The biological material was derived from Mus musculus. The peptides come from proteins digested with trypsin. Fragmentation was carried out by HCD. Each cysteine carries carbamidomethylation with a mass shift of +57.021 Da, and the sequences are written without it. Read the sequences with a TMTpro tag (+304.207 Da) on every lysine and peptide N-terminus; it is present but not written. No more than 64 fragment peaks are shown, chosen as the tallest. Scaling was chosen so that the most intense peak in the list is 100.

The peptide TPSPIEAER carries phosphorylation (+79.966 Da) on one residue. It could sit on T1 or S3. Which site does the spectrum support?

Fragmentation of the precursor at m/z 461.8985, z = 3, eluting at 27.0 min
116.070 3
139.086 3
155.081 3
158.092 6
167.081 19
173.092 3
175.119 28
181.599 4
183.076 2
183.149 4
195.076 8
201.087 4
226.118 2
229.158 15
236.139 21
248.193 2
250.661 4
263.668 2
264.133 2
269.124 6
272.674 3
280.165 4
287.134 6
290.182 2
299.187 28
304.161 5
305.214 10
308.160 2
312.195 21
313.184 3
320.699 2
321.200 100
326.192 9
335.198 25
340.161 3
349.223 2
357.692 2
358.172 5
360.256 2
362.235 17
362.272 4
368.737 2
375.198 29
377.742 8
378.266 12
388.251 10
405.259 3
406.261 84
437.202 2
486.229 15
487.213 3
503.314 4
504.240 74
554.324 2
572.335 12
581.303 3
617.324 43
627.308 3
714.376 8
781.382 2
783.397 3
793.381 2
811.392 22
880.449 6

The modified site is S3, giving TPS[Phospho]PIEAER. The ions b1 at 406.261 and b2 at 503.314 fit S3 and not T1.

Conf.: 99%
Peak labels:
175.12 → y1
304.16 → y2
375.20 → y3
504.24 → y4
617.32 → y5
714.38 → y6
357.69 → y6++
406.26 → b1
503.31 → b2
880.45 → b5
158.09 → y1-NH3
287.13 → y2-NH3
358.17 → y3-NH3
486.23 → y4-H2O
487.21 → y4-NH3
783.40 → y7-H3PO4
572.34 → b3-H3PO4
378.27 → a1
173.09 → internal-EA-CO
183.08 → internal-EA-H2O
201.09 → internal-EA
305.21 → cleaved tag